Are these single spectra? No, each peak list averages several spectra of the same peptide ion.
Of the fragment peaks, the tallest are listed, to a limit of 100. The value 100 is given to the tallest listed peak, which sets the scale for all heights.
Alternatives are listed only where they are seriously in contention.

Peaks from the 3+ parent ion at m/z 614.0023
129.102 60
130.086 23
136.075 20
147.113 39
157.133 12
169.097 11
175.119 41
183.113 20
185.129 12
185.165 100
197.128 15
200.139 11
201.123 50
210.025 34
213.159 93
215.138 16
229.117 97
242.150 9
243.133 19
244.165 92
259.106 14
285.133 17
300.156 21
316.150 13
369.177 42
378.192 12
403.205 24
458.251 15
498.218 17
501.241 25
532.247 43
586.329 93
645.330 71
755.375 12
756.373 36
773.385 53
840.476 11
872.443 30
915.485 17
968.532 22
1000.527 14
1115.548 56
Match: LVAKLEDAQVQLENNR
How sure: 0.99
Could also be: none found
PTMs: none; Calculated mass: 1838.9850 Da; Bond coverage: 8 of 15; Protein: Endoribonuclease YicC (yicC, P23839); Protein positions: 185-200; Stretches of unproven order: L1-V2, A3-A8
Peak annotations:
175.119  y1
185.165  a2
213.159  b2
378.192  y6-H2O^2+
403.205  y3
532.247  y4
645.330  y5
755.375  y6-H2O
756.373  y6-NH3
773.385  y6
840.476  b8
872.443  y7
968.532  b9
1000.527  y8

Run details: The sample material stems from Escherichia coli. The spectra were recorded with HCD fragmentation.